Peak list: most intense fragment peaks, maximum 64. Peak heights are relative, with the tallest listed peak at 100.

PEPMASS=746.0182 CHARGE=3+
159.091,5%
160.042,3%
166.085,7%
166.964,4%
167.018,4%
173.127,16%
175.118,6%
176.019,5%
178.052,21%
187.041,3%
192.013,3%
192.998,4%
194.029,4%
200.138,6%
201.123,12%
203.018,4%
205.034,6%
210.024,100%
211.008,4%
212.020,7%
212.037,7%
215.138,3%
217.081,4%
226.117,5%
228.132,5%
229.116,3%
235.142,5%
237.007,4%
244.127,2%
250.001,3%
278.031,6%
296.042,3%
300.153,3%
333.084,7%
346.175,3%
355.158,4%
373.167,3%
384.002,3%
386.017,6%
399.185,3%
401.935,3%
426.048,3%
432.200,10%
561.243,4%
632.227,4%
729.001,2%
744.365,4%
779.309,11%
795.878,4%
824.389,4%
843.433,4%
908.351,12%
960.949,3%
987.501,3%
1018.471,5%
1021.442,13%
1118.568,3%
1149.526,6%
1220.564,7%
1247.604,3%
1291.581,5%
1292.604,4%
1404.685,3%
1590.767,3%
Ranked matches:
  VTDGC(cam)LADIAAKLESMEPC(cam)R (secure)
Calculated mass: 2235.0334 Da
Matched intensity: 34%
Species: Arabidopsis thaliana
Neutral mass: 2235.033 Da
Annotation:
ion	m/z
a2	173.127
y1	175.118
b2	201.123
LAD internal	300.153
DGC(cam) internal	333.084
b4-18	355.158
b4	373.167
y3	432.200
y4	561.243
y6	779.309
y14^2+	795.878
y15-18^2+	843.433
y7	908.351
y17^2+	960.949
y18^2+	1018.471
y8	1021.442
y9	1149.526
y10	1220.564
y11	1291.581
y11 isotope	1292.604
y12	1404.685
y14	1590.767

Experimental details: The origin of the sample is Arabidopsis thaliana. Instrument: Q Exactive.